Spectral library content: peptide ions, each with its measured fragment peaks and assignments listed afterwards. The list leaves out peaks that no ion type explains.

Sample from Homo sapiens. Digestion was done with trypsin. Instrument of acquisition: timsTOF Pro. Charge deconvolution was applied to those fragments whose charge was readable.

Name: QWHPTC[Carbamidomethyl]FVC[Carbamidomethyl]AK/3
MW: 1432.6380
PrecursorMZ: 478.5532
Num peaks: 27
280.110 6 internal C[Carbamidomethyl]F-CO
297.130 6 b(2)-H2O
308.107 6 internal C[Carbamidomethyl]F
317.141 5 b(5)-NH3++
324.144 11 internal WH
361.152 15 y(3)-NH3
378.179 89 y(3)
434.193 36 b(3)-H2O
435.178 95 b(3)-NH3
452.203 23 b(3)
470.201 9 b(7)-H2O++
532.235 5 b(4)-NH3
551.252 4 y(9)-H2O++
560.257 6 y(9)++
605.278 27 internal PTC[Carbamidomethyl]FV
624.318 100 y(5)
632.295 12 b(5)-H2O
633.281 71 b(5)-NH3
650.301 32 b(5)
784.351 5 y(6)
792.329 5 b(6)-H2O
793.310 61 b(6)-NH3
885.399 29 y(7)
939.393 5 b(7)-H2O
940.390 14 b(7)-NH3
957.402 5 b(7)
982.450 53 y(8)
P(correct): 0.99

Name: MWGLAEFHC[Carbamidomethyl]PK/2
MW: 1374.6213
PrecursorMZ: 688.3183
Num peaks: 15
290.130 28 a(2)
318.128 27 b(2)
371.189 13 internal GLAE
375.147 62 b(3)
404.193 27 y(3)
445.164 11 internal FHC[Carbamidomethyl]
485.213 6 internal AEFH
501.246 13 y(8)++
799.366 7 y(6)-H2O
817.370 54 y(6)
888.403 100 y(7)
972.440 15 b(8)
1001.485 42 y(8)
1058.512 94 y(9)
1244.568 16 y(10)
P(correct): 0.99

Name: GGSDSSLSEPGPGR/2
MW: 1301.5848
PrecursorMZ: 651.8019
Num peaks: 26
299.098 5 b(4)-H2O
317.110 6 b(4)
329.189 4 y(3)
376.147 2 a(5)
386.129 5 b(5)-H2O
386.213 7 y(4)
404.142 3 b(5)
466.239 2 y(5)-NH3
473.160 4 b(6)-H2O
483.268 100 y(5)
491.172 8 b(6)
586.247 12 b(7)-H2O
594.305 3 y(6)-H2O
604.260 8 b(7)
612.311 30 y(6)
673.277 4 b(8)-H2O
681.335 3 y(7)-H2O
691.289 2 b(8)
699.344 75 y(7)
802.322 11 b(9)-H2O
812.431 26 y(8)
820.336 8 b(9)
881.457 2 y(9)-H2O
899.459 24 y(9)
986.499 17 y(10)
1302.598 26 parent
P(correct): 0.99

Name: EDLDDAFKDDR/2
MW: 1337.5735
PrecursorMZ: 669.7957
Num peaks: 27
245.075 3 b(2)
290.145 11 y(2)
340.151 1 b(3)-H2O
340.669 1 y(5)++
344.146 3 internal DLD
405.174 8 y(3)
455.176 5 b(4)-H2O
462.233 1 internal DAFK
473.192 2 b(4)
538.754 1 y(9)-H2O++
570.203 6 b(5)-H2O
588.216 4 b(5)
605.275 7 y(10)++
641.238 2 b(6)-H2O
659.252 4 b(6)
680.339 17 y(5)
734.350 1 y(6)-NH3
751.377 17 y(6)
806.320 2 b(7)
866.403 19 y(7)
963.420 2 y(8)-H2O
964.411 1 y(8)-NH3
981.433 32 y(8)
1031.435 3 b(9)-H2O
1049.444 4 b(9)
1094.514 28 y(9)
1338.584 100 parent
P(correct): 0.99

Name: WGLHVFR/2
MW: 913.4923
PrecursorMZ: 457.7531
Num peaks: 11
279.661 12 y(4)++
305.158 3 y(2)-NH3
322.186 12 y(2)
336.201 6 y(5)++
357.191 7 b(3)
421.258 52 y(3)
494.242 11 b(4)
541.282 7 y(4)-NH3
558.314 100 y(4)
671.394 13 y(5)
728.423 58 y(6)
P(correct): 0.98